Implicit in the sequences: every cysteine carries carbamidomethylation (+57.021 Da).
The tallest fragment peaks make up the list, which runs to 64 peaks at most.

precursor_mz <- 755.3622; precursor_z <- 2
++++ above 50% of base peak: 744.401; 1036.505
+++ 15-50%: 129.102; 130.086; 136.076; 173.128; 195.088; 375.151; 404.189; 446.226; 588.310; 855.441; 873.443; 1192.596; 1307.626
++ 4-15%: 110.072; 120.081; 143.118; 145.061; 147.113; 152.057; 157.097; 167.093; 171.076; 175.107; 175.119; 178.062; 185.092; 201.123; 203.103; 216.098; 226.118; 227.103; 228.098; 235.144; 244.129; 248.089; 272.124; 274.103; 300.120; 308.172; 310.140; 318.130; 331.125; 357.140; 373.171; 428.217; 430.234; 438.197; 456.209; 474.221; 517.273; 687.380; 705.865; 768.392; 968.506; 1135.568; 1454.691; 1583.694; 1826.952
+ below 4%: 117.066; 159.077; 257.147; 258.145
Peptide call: TTDGVYEGVAIGGDR (near certain, 99%)
Modifications: none; Elemental formula: C63H100N18O25; Explained intensity: 66%; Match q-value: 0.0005; Organism: Mus musculus
Fragment assignments:
129.102	internal-GV-CO
136.076	imm(Y)
157.097	internal-GV
175.107	a2
175.119	y1
185.092	b2-H2O
203.103	b2
272.124	internal-DGV
274.103	internal-TDG
300.120	b3-H2O
318.130	b3
357.140	b4-H2O
373.171	internal-TDGV
375.151	b4
404.189	y4
428.217	y9-H2O^2
446.226	a5
456.209	b5-H2O
474.221	b5
517.273	y5
588.310	y6
687.380	y7
744.401	y8
855.441	y9-H2O
873.443	y9
1036.505	y10
1135.568	y11
1192.596	y12
1307.626	y13

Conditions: The sample was prepared from Mus musculus. The study asks how deficiency of insulin-degrading enzyme (IDE) affects protein homeostasis and the unfolded protein response in pancreatic beta cells. Islets from three IDE knockout and three wild-type non-obese diabetic (NOD) mice were compared by label-free proteomics, each sample injected three times. Sample details: strain: NOD; material: pancreatic islets. Proteolysis: trypsin. Source instrument: timsTOF. The software merged each recognised isotope cluster into one peak at charge 1.